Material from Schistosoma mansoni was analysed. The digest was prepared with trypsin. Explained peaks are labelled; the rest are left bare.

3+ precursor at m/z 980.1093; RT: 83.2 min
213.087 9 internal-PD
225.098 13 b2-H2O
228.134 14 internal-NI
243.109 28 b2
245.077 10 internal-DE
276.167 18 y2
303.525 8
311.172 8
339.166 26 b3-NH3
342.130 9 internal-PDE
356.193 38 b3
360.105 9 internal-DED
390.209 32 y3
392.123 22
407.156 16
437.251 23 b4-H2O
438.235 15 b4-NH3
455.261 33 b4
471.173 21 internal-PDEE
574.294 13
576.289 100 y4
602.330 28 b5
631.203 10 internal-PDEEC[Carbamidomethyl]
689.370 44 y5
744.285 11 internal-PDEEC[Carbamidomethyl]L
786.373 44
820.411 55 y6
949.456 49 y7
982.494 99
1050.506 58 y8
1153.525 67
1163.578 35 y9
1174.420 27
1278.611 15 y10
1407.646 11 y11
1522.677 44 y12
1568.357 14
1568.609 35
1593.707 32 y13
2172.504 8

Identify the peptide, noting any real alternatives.
QNIVFPDEEC[Carbamidomethyl]LADEDLTEMLWNTR (prob. 99%)

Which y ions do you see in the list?
y2, y3, y4, y5, y6, y7, y8, y9, y10, y11, y12 and y13.

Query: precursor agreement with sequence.
Compared with the calculated m/z (980.1126), the error amounts to -3.4 ppm.